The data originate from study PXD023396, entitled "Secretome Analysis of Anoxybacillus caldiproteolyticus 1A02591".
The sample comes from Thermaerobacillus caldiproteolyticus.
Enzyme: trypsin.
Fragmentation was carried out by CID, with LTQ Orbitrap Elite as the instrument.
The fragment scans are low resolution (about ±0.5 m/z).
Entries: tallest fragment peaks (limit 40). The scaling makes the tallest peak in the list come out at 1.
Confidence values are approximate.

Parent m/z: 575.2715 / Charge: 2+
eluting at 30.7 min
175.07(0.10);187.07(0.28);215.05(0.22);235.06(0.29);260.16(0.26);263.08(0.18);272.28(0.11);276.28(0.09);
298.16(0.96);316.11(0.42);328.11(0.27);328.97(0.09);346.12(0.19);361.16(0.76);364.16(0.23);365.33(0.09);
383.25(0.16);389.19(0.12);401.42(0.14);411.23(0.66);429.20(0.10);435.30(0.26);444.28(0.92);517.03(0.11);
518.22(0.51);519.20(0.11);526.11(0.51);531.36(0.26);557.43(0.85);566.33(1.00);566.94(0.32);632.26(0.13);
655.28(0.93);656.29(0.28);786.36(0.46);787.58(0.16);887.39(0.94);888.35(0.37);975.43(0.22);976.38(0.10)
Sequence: VYTMHEVDR
Confidence: 99%
PTMs: none | Formula: C49H76N14O16S | Monoisotopic mass: 1148.5284 Da | Matched intensity: 57% | Cleavages seen: 7 of 8 | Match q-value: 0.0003 | Protein: Arginase (HNR31_003065, A0A7V9Z963) | Species: Thermaerobacillus caldiproteolyticus
Fragment assignments: 175.07 = y1 | 235.06 = a2 | 263.08 = b2 | 328.11 = y5²⁺ | 346.12 = b3-H2O | 364.16 = b3 | 389.19 = y3 | 435.30 = y7-H2O²⁺ | 444.28 = y7²⁺ | 518.22 = y4 | 519.20 = y4 13C | 526.11 = y8²⁺ | 566.33 = precursor-H2O²⁺ | 632.26 = b5 | 655.28 = y5 | 656.29 = y5 13C | 786.36 = y6 | 887.39 = y7 | 888.35 = y7 13C | 975.43 = b8 | 976.38 = b8 13C